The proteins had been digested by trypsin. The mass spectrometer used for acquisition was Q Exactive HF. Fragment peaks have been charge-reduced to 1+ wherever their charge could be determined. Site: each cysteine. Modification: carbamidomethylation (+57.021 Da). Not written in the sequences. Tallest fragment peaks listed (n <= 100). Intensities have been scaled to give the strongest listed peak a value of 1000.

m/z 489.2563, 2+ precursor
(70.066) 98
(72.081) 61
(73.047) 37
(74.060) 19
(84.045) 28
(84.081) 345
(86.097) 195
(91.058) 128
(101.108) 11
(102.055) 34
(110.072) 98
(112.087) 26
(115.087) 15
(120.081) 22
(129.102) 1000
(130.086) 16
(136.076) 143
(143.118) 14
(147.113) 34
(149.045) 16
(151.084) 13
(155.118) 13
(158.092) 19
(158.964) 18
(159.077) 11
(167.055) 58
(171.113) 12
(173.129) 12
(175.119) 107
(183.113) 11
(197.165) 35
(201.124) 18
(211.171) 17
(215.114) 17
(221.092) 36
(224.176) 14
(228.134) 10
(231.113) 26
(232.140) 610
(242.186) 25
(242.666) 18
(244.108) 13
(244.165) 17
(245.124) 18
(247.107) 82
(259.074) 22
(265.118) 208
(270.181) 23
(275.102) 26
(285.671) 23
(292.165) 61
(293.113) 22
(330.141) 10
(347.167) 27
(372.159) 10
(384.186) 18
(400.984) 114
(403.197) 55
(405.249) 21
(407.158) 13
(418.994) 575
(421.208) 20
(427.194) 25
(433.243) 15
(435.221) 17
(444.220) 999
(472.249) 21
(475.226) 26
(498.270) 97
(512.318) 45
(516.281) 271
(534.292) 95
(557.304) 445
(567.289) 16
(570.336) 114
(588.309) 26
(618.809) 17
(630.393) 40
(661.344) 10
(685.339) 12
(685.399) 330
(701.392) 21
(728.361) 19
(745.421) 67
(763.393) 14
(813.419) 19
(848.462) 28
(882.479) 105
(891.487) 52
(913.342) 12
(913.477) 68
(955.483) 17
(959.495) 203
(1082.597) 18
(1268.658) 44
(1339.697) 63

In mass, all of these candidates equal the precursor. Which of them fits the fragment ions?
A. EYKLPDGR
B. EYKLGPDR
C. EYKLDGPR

A. Counting the matched b and y ions gives 10 for A, 8 for B and 8 for C.

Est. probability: 99%
Peak assignments: 70.066 [Imm-P]; 84.045 [Imm-E-H2O]; 84.081 [Imm-K-NH3]; 86.097 [Imm-L/I]; 101.108 [Imm-K]; 102.055 [a1]; 112.087 [Imm-R-NH3]; 136.076 [Imm-Y]; 158.092 [y1-NH3]; 175.119 [y1]; 215.114 [y2-NH3]; 232.140 [y2]; 242.186 [internal KL]; 265.118 [a2]; 275.102 [b2-H2O]; 292.165 [internal YK]; 293.113 [b2]; 330.141 [y3-NH3]; 347.167 [y3]; 403.197 [b3-H2O]; 405.249 [internal YKL]; 421.208 [b3]; 427.194 [y4-NH3]; 444.220 [y4]; 516.281 [b4-H2O]; 534.292 [b4]; 557.304 [y5]; 685.399 [y6]; 728.361 [b6-H2O]; 848.462 [y7]